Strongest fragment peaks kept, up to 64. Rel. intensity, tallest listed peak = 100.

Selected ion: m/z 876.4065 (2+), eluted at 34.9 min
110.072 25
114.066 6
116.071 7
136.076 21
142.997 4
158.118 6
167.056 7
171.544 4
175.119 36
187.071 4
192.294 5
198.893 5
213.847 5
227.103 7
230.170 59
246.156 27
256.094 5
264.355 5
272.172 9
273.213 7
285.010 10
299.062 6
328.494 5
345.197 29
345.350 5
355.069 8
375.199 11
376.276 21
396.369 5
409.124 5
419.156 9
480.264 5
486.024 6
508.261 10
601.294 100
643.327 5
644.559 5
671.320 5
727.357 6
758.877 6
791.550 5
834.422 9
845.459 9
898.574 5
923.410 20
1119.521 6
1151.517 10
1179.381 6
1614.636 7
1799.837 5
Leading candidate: [+229.1629]-DYYHDLDPEEAR
Confidence: very strong
Competing matches: none
Modified residues: a TMT 6/10/11-plex tag on the N-terminus
Chemical formula: C74[13C]4H111N18[15N]O27
Precursor mass error: -1.0 ppm
Cleavages seen: 8 of 11
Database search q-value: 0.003
Protein's organism: Mus musculus
Matched peaks:
* 110.072 = imm(H)
* 136.076 = imm(Y)
* 175.119 = y1
* 227.103 = internal PE
* 230.170 = cleaved tag
* 246.156 = y2
* 345.197 = b1
* 375.199 = y3
* 480.264 = a2
* 508.261 = b2
* 601.294 = y5
* 643.327 = a3
* 671.320 = b3
* 923.410 = b5
* 1151.517 = b7

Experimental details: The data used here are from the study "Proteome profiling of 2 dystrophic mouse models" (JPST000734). Sample organism: Mus musculus. Experimental condition: strain: C57BL/6 background; material: tibialis anterior muscle; health: mixed: healthy and Duchenne muscular dystrophy models; time: 80 weeks of age; multiplexed genotypes: wild type, mdx, mdx52 (3 mice each); fraction: IEF fraction 18. The sample was digested using trypsin. Spectra from Q Exactive, fragmentation method HCD.